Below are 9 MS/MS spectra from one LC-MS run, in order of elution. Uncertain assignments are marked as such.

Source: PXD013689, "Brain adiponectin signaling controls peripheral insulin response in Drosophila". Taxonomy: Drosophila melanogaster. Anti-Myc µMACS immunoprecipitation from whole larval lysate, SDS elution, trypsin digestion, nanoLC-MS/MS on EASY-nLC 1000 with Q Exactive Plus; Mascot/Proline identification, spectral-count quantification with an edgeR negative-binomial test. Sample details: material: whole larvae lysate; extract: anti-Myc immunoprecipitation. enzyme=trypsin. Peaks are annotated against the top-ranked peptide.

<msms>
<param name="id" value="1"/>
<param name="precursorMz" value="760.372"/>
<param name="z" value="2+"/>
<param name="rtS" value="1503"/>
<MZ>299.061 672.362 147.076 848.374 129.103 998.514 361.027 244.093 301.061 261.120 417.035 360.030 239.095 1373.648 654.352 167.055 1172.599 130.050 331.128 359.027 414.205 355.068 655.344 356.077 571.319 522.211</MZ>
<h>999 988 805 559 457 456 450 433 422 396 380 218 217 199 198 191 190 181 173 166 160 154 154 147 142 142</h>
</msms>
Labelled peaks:
m/z 147.076: y(1) +Q
m/z 261.120: y(2) +N
m/z 522.211: y(5) +SSS
m/z 848.374: y(8) +PTQ
m/z 571.319: b(6)
m/z 672.362: b(7) +T
m/z 998.514: b(10) +PTQ
m/z 1172.599: b(12) +SS
m/z 1373.648: b(14) +SN
m/z 130.050: y(1)-17
m/z 244.093: y(2)-17
m/z 331.128: y(3)-17
m/z 654.352: b(7)-18
m/z 655.344: b(7)-17
Possible peptides:
1. KVSAANTPTQSSSNQ, probability 90%
Bonds covered: 6 of 14
Measured neutral mass: 1518.729 Da

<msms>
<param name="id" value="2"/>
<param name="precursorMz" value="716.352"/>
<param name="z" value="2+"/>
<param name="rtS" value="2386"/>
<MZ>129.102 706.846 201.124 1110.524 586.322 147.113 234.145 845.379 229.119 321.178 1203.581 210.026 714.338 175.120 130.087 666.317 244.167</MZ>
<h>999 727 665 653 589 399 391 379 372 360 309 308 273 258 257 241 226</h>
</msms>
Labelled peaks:
m/z 147.113: y(1) +K
m/z 234.145: y(2) +S
m/z 321.178: y(3) +S
m/z 586.322: y(6) +PPA
m/z 666.317: y(12)^2+
m/z 229.119: b(2) +VE
m/z 714.338: b(6)
m/z 845.379: b(7) +M
m/z 1110.524: b(10) +PPA
m/z 129.102: y(1)-18
m/z 130.087: y(1)-17
m/z 201.124: a(2)
m/z 706.846: parent-18^2+
Possible peptides:
1. VEEEARMPPASSK via the M+1 peak, probability 98%
Bonds covered: 7 of 12
Measured neutral mass: 1430.689 Da (M+1 peak)

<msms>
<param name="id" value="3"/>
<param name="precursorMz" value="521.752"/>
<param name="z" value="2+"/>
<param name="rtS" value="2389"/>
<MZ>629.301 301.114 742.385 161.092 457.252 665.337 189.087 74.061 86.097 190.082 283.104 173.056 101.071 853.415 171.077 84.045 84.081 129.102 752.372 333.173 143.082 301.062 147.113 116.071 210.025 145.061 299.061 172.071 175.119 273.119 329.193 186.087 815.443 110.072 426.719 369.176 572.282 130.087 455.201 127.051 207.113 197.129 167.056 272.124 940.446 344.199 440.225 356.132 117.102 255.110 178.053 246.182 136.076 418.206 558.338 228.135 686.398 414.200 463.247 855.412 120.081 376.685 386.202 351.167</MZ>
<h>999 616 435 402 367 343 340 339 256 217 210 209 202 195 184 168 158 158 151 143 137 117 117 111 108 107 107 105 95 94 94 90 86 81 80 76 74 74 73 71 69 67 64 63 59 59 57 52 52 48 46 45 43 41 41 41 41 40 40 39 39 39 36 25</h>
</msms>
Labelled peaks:
m/z 175.119: y(1) +R
m/z 329.193: y(3) +GP
m/z 457.252: y(4) +Q
m/z 572.282: y(5) +D
m/z 629.301: y(6) +G
m/z 742.385: y(7) +I
m/z 173.056: b(2) +N[+0.9840]G
m/z 301.114: b(3) +Q
m/z 414.200: b(4) +I
m/z 440.225: y(4)-17
m/z 853.415: y(8)-17
m/z 426.719: y(8)-18^2+
m/z 283.104: b(3)-18
m/z 145.061: a(2)
m/z 273.119: a(3)
m/z 386.202: a(4)
m/z 186.087: int(GQ)
m/z 84.045: imm. Q-17
m/z 86.097: imm. L/I
m/z 101.071: imm. Q
Possible peptides:
1. N[+0.9840]GQIGDQGPR, probability 90%
Bonds covered: 7 of 9
Measured neutral mass: 1041.489 Da

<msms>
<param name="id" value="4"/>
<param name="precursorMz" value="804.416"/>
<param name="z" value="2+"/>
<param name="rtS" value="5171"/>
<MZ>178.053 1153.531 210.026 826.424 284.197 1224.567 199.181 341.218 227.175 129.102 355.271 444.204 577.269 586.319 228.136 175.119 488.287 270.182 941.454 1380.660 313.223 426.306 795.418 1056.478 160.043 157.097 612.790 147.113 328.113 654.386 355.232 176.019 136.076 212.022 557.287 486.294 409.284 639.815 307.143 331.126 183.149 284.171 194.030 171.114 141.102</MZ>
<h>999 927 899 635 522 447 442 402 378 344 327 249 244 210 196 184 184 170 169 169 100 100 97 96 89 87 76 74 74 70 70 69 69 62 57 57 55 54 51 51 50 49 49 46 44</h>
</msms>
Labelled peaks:
m/z 147.113: y(1) +K
m/z 307.143: y(2) +C[+57.0215]
m/z 444.204: y(3) +H
m/z 557.287: y(4) +L
m/z 826.424: y(7) +PTA
m/z 941.454: y(8) +D
m/z 1056.478: y(9) +D
m/z 1153.531: y(10) +P
m/z 577.269: y(10)^2+
m/z 1224.567: y(11) +A
m/z 612.790: y(11)^2+
m/z 1380.660: y(13) +GV
m/z 227.175: b(2) +IL
m/z 284.197: b(3) +G
m/z 129.102: y(1)-18
m/z 199.181: a(2)
m/z 157.097: int(GV)
m/z 171.114: int(LG)
m/z 228.136: int(GVA)
m/z 270.182: int(LGV)
m/z 328.113: int(PDD)
m/z 341.218: int(LGVA)
Possible peptides:
1. ILGVAPDDPTALHC[+57.0215]K via the M+1 peak, probability 99%
Bonds covered: 11 of 14
Measured neutral mass: 1606.817 Da (M+1 peak)

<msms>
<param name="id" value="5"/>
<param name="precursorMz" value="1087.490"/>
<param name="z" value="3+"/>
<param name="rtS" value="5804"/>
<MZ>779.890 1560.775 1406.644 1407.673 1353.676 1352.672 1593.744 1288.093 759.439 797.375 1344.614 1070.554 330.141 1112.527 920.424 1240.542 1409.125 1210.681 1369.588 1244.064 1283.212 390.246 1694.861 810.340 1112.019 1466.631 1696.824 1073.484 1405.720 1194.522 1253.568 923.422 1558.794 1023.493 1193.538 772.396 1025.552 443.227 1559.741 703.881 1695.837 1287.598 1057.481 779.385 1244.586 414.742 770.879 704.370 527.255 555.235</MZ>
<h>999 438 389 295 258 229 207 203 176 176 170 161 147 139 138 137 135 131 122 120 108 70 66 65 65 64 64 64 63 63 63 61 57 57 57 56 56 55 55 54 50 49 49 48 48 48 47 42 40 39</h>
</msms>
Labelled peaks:
m/z 390.246: y(3) +SKR
m/z 1023.493: y(9)
m/z 1253.568: y(11) +TE
m/z 1593.744: y(14) +PKD
m/z 797.375: y(14)^2+
m/z 1112.019: y(19)^2+
m/z 1193.538: y(20)^2+ +Y
m/z 1244.064: y(21)^2+ +T
m/z 1287.598: y(22)^2+ +S
m/z 1344.614: y(23)^2+ +N
m/z 1409.125: y(24)^2+ +E
m/z 330.141: b(3) +TNN
m/z 443.227: b(4) +L
m/z 555.235: b(5)-17
m/z 1369.588: b(24)-17^2+
m/z 1112.527: y(19)^2+ iso1
m/z 1288.093: y(22)^2+ iso1
Possible peptides:
1. TNNLENSTYDLC[+57.0215]QIPKDTESQSESDSKR via the M+1 peak, probability 85%
Bonds covered: 11 of 27
Measured neutral mass: 3259.448 Da (M+1 peak)

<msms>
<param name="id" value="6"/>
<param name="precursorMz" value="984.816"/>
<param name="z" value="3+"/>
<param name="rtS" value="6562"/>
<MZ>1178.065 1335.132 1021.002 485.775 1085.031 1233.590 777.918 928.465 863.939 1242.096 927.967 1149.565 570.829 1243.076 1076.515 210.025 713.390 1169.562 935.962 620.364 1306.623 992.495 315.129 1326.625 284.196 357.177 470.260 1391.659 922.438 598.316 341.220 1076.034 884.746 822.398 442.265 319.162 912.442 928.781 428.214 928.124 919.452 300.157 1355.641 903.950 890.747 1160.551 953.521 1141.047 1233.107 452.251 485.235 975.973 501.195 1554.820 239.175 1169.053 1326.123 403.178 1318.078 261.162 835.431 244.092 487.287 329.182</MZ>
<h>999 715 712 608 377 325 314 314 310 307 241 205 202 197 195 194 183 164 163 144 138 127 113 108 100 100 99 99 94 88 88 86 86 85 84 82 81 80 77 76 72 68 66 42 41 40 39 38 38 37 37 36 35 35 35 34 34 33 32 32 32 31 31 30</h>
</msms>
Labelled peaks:
m/z 485.775: y(8)^2+
m/z 570.829: y(10)^2+ +GI
m/z 620.364: y(11)^2+ +V
m/z 713.390: y(13)^2+ +GE
m/z 1554.820: y(14) +E
m/z 777.918: y(14)^2+
m/z 835.431: y(15)^2+ +D
m/z 863.939: y(16)^2+ +G
m/z 927.967: y(17)^2+ +Q
m/z 992.495: y(18)^2+ +E
m/z 1021.002: y(19)^2+ +G
m/z 1085.031: y(20)^2+ +Q
m/z 1149.565: y(21)^2+ +E
m/z 1178.065: y(22)^2+ +G
m/z 1242.096: y(23)^2+ +Q
m/z 1306.623: y(24)^2+ +E
m/z 1335.132: y(25)^2+ +G
m/z 1391.659: y(26)^2+ +I
m/z 284.196: b(3) +GLI
m/z 341.220: b(4) +G
m/z 470.260: b(5) +E
m/z 598.316: b(6) +Q
m/z 912.442: b(9) +GEQ
m/z 953.521: y(8)-17
m/z 919.452: y(17)-17^2+
m/z 1076.034: y(20)-18^2+
m/z 1076.515: y(20)-17^2+
m/z 1141.047: y(21)-17^2+
m/z 1169.053: y(22)-18^2+
m/z 1169.562: y(22)-17^2+
m/z 1233.107: y(23)-18^2+
m/z 1233.590: y(23)-17^2+
m/z 1326.123: y(25)-18^2+
m/z 1326.625: y(25)-17^2+
m/z 452.251: b(5)-18
m/z 442.265: a(5)
m/z 244.092: int(EN)
m/z 300.157: int(IGE)
m/z 315.129: int(GEQ)
m/z 357.177: int(LEN)
m/z 428.214: int(IGEQ)
m/z 928.465: y(17)^2+ iso1
Possible peptides:
1. GLIGEQGEQGEQGDEGEVGIP[+15.9949]GRLENLR, probability 65%
Measured neutral mass: 2951.426 Da

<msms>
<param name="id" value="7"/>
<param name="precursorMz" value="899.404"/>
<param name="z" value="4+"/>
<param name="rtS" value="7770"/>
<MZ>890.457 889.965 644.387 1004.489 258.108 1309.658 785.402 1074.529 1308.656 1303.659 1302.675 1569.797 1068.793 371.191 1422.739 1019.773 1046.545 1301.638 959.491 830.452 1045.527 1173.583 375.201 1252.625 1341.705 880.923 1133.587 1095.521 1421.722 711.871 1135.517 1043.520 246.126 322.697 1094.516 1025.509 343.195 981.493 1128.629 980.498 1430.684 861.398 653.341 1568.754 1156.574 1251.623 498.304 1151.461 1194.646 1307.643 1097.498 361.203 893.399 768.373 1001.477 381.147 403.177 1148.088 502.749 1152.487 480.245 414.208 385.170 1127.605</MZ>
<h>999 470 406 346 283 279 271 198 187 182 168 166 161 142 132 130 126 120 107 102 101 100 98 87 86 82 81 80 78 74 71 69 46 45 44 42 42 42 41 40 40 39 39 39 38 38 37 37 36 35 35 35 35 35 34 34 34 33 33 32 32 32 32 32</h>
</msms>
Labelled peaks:
m/z 644.387: y(5)
m/z 322.697: y(5)^2+
m/z 830.452: y(7) +GE
m/z 959.491: y(8) +E
m/z 480.245: y(8)^2+
m/z 1074.529: y(9) +D
m/z 1173.583: y(10) +V
m/z 1301.638: y(11) +Q
m/z 1430.684: y(12) +E
m/z 1156.574: y(10)-17
m/z 258.108: b(3)-18
m/z 371.191: b(4)-18
Possible peptides:
1. TSSIFGSESDFRDDAAADMSAEQVDEGEPPFRK via the M+3 peak, probability 60%
Measured neutral mass: 3593.587 Da (M+3 peak)

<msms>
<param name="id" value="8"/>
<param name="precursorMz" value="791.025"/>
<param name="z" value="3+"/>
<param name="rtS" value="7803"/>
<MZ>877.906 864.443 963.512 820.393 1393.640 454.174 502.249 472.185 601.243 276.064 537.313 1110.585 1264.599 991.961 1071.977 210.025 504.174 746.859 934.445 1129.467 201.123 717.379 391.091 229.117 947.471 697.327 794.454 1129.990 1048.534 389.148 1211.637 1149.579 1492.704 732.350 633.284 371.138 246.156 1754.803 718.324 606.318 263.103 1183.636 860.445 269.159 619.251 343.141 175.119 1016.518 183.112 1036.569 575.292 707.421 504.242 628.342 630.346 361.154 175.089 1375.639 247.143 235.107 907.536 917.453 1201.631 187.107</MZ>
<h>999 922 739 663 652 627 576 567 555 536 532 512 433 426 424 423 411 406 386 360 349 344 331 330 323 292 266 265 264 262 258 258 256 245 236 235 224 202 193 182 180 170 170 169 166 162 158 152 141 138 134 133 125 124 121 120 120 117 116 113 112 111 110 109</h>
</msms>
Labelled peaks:
m/z 175.119: y(1) +R
m/z 246.156: y(2) +A
m/z 504.242: y(4) +EE
m/z 633.284: y(5) +E
m/z 732.350: y(6) +V
m/z 860.445: y(7) +K
m/z 947.471: y(8) +S
m/z 1048.534: y(9) +T
m/z 1149.579: y(10) +T
m/z 575.292: y(10)^2+
m/z 1264.599: y(11) +D
m/z 1393.640: y(12) +E
m/z 697.327: y(12)^2+
m/z 1492.704: y(13) +V
m/z 746.859: y(13)^2+
m/z 820.393: y(14)^2+ +F
m/z 1754.803: y(15) +D
m/z 877.906: y(15)^2+
m/z 934.445: y(16)^2+ +I
m/z 991.961: y(17)^2+ +D
m/z 1071.977: y(18)^2+ +C[+57.0215]
m/z 229.117: b(2) +ID
m/z 389.148: b(3) +C[+57.0215]
m/z 504.174: b(4) +D
m/z 1375.639: y(12)-18
m/z 371.138: b(3)-18
m/z 201.123: a(2)
m/z 361.154: a(3)
m/z 235.107: int(DF-28)
m/z 247.143: int(FV)
m/z 263.103: int(DF)
m/z 276.064: int(DC[+57.0215])
m/z 391.091: int(DC[+57.0215]D)
Possible peptides:
1. IDC[+57.0215]DIDFVEDTTSKVEEEAR, probability 99%
Bonds covered: 17 of 19
Measured neutral mass: 2370.053 Da

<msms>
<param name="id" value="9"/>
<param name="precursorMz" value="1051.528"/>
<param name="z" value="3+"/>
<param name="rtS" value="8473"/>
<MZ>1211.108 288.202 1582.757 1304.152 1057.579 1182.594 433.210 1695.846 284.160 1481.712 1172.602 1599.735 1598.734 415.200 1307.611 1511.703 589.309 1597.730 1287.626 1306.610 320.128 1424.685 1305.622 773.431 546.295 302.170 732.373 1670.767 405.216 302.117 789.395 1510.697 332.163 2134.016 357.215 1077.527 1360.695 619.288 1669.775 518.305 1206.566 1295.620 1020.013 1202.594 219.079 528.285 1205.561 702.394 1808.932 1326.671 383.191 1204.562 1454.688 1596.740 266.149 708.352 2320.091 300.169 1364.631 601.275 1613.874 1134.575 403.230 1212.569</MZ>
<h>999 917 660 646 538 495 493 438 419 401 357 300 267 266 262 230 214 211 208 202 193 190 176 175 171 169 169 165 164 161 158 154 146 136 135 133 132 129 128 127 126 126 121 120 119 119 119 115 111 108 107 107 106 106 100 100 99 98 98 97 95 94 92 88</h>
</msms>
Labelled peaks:
m/z 288.202: y(2) +IR
m/z 403.230: y(3) +D
m/z 589.309: y(4) +W
m/z 702.394: y(5) +I
m/z 773.431: y(6) +A
m/z 1057.579: y(9) +GNI
m/z 1172.602: y(10) +N[+0.9840]
m/z 1287.626: y(11) +D
m/z 1424.685: y(12) +H
m/z 1481.712: y(13) +G
m/z 1582.757: y(14) +T
m/z 1695.846: y(15) +I
m/z 1808.932: y(16) +I
m/z 1020.013: y(18)^2+ +ET
m/z 1077.527: y(19)^2+ +D
m/z 1182.594: y(21)^2+ +PL
m/z 1211.108: y(22)^2+ +G
m/z 1304.152: y(23)^2+ +W
m/z 1360.695: y(24)^2+ +L
m/z 302.170: b(3) +ITS
m/z 433.210: b(4) +M
m/z 546.295: b(5) +L
m/z 732.373: b(6) +W
m/z 789.395: b(7) +G
m/z 1202.594: y(22)-17^2+
m/z 1295.620: y(23)-17^2+
m/z 284.160: b(3)-18
m/z 415.200: b(4)-18
m/z 528.285: b(5)-18
m/z 405.216: a(4)
m/z 219.079: int(SM)
m/z 300.169: int(LW)
m/z 302.117: int(TSM-18)
m/z 320.128: int(TSM)
m/z 332.163: int(SML)
m/z 383.191: int(GPLD)
Possible peptides:
1. ITSMLWGPLDETIITGHDN[+0.9840]GNIAIWDIR, probability 99%
Bonds covered: 20 of 27
Measured neutral mass: 3151.562 Da